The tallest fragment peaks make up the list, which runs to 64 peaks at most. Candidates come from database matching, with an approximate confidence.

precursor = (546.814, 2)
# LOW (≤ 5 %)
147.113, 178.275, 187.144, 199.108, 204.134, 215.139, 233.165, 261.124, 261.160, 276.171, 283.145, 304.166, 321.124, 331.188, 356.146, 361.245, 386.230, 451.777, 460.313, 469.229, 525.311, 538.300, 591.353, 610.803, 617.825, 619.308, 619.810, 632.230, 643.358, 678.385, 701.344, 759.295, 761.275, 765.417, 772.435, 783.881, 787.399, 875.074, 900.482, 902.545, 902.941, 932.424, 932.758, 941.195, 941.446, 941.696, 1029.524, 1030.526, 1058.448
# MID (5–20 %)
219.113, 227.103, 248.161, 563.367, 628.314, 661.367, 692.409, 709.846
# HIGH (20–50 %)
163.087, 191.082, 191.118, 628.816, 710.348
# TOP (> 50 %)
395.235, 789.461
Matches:
#1 [Carbamyl]-FIPEFIRK 0.85
Modified residues: carbamylation on the N-terminus | Elemental formula: C53H81N13O12 | Calculated monoisotopic mass: 1091.6128 Da | Bond coverage: 5 of 7 | Observed mass: 1091.613 Da
Fragment annotation: 147.113 = y_1; 563.367 = y_4; 692.409 = y_5; 789.461 = y_6; 395.235 = y_6++; 902.545 = y_7; 451.777 = y_7++; 191.082 = b_1; 304.166 = b_2; 772.435 = y_6-NH3; 386.230 = y_6-H2O++; 163.087 = a_1; 276.171 = a_2; 538.300 = p-NH3++; 199.108 = internal-PE-CO; 227.103 = internal-PE; 233.165 = internal-FI-CO; 261.160 = internal-FI; 643.358 = internal-PEFIR

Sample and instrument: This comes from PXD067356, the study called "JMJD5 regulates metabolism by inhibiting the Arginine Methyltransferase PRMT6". Organisms in this study: Homo sapiens and Mus musculus. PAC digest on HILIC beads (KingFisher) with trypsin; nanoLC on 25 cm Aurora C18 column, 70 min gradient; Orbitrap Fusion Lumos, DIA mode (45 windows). Protein cleavage by trypsin. The measurements used Orbitrap Fusion Lumos as the mass spectrometer and HCD for fragmentation.